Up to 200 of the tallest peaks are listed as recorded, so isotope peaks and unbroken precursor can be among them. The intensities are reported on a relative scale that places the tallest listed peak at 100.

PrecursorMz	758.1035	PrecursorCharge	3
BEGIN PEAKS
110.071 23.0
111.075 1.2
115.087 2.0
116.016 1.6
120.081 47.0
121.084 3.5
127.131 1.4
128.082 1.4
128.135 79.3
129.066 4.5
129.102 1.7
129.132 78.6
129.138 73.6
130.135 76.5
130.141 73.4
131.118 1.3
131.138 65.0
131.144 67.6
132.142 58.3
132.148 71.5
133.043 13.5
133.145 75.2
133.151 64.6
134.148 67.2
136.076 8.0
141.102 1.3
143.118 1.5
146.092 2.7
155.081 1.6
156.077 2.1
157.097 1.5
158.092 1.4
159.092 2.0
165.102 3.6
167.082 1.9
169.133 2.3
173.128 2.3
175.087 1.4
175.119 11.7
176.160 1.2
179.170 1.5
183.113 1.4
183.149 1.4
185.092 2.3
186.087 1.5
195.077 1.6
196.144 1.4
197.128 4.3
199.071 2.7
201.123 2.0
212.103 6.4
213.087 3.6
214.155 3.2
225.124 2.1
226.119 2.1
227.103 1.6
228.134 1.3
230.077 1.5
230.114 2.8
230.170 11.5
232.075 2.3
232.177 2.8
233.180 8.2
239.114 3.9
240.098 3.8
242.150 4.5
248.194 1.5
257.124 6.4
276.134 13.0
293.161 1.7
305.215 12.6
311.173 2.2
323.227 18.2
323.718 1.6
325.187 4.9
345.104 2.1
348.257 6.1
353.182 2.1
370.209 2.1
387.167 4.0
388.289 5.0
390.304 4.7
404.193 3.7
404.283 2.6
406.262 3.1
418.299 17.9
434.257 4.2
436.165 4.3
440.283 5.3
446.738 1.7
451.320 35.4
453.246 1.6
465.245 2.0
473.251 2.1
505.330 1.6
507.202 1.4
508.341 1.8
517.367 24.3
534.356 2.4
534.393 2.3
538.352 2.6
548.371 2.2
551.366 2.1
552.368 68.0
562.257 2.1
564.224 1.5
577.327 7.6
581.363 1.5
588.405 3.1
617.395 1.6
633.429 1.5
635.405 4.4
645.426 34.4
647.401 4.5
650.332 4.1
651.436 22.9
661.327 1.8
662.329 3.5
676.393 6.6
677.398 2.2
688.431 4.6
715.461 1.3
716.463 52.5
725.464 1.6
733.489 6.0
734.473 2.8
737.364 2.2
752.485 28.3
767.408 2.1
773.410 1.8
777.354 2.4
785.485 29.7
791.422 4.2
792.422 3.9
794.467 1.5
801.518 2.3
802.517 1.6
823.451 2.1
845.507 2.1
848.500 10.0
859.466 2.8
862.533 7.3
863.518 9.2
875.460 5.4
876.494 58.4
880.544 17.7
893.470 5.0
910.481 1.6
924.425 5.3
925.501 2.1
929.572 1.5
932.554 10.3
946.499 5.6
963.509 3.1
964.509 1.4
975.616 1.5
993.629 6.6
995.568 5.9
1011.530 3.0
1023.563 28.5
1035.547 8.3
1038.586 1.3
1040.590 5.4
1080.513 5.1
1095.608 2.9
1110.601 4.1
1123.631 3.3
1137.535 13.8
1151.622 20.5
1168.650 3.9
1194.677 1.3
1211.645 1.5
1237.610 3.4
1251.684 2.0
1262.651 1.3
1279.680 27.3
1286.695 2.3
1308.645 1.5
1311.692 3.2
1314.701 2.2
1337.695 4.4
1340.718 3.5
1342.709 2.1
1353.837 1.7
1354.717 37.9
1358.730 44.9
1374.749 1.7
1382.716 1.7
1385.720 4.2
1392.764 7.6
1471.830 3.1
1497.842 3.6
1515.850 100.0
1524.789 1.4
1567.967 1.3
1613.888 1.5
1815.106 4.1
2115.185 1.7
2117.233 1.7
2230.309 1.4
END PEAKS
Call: (tmtpro)-LVQAC(cam)FQQIQTVTK(tmtpro), probability 0.99
Modifications: a TMTpro tag on the N-terminus, carbamidomethylation on C5 and a TMTpro tag on K14
Mass error: -0.9 ppm
Backbone bonds with an ion: 13 of 13
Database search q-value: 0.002
Residues whose order the peaks leave open: none
Matched peaks: 451.32: y1+; 552.37: y2+; 651.44: y3+; 752.49: y4+; 880.54: y5+; 993.63: y6+; 418.30: b1+; 517.37: b2+; 645.43: b3+; 716.46: b4+; 876.49: b5+; 1023.56: b6+; 1151.62: b7+; 1279.68: b8+; 1392.76: b9+; 534.36: y2-H2O+; 633.43: y3-H2O+; 734.47: y4-H2O+; 862.53: y5-H2O+; 863.52: y5-NH3+; 975.62: y6-H2O+; 859.47: b5-NH3+; 1262.65: b8-NH3+; 1374.75: b9-H2O+; 390.30: a1+; 848.50: a5+; 995.57: a6+; 1123.63: a7+; 1251.68: a8+; 173.13: int(TV-CO); 183.11: int(TV-H2O); 201.12: int(TV); 212.10: int(QT-H2O); 214.16: int(QI-CO); 228.13: int(VQ); 230.11: int(QT); 232.08: int(AC(cam)); 242.15: int(QI); 257.12: int(QQ); 276.13: int(FQ); 370.21: int(QQI); 404.19: int(FQQ); 436.17: int(C(cam)FQ); 507.20: int(QAC(cam)F); 564.22: int(C(cam)FQQ); 120.08: Imm-F; 133.04: Imm-C(cam); 305.22: intact tag; 127.13: tag reporter; 128.14: tag reporter; 129.13: tag reporter; 129.14: tag reporter; 130.14: tag reporter; 130.14: tag reporter; 131.14: tag reporter; 131.14: tag reporter; 132.14: tag reporter; 132.15: tag reporter; 133.15: tag reporter; 133.15: tag reporter; 134.15: tag reporter; 121.08: Imm-F 13C

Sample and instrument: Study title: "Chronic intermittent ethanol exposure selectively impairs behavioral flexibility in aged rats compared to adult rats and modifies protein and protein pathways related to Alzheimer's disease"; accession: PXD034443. Sample from Rattus norvegicus. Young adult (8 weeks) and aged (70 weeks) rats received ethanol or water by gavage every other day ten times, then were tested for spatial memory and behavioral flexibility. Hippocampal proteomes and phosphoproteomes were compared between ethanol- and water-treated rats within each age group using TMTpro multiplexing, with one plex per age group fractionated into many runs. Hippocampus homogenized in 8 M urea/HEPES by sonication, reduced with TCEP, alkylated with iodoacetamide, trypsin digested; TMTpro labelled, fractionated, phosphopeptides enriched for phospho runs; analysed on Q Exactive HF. Conditions of this sample: material: hippocampus; time: aged (70 weeks old at start); tmt mix: ethanol gavage and water gavage rats; fraction: 18. The digesting enzyme was trypsin. Acquired on Q Exactive HF.